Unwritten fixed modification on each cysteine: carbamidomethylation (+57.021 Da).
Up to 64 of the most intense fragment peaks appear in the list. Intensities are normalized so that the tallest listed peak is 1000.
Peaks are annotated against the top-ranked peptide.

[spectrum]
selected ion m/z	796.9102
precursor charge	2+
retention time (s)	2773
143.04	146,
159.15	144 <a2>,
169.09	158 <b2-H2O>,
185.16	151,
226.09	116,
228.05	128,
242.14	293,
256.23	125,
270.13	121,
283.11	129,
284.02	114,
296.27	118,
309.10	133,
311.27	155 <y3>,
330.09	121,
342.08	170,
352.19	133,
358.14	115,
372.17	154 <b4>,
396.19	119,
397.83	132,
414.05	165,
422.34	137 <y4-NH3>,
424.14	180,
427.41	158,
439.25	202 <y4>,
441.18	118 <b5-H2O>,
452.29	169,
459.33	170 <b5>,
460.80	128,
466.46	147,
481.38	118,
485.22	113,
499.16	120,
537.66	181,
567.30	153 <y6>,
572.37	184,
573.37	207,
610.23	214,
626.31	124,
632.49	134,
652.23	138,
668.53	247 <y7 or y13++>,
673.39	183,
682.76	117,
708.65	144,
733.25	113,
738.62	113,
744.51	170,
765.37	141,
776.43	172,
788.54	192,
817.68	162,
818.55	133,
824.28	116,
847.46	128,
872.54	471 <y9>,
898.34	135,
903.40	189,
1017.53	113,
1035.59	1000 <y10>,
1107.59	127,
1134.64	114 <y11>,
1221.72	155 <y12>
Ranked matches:
#1 VSANSVYGFTGAQVGK(+8.01) (99%)
Monoisotopic mass: 1591.8086 Da; Mass error: -1.7 ppm; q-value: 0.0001; Protein's organism: Homo sapiens; Precursor neutral mass: 1591.806 Da; Residues the ladder does not order: V1-N4, G8-T10, G11-A12, V14-K16

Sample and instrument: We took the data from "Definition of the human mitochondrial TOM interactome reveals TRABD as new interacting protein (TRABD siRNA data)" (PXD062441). Derived from Homo sapiens. Sample conditions: strain: HEK293 Flp-In T-REx; material: whole cell lysate; medium: SILAC DMEM high glucose with 10% dialyzed FBS; time: 72 h after siRNA transfection; silac mix: TRABD siRNA versus non-targeting siRNA. Protein cleavage by trypsin. Which instrument and fragmentation? Orbitrap Ascend and HCD. MS2 resolution: low (0.5 m/z tolerance).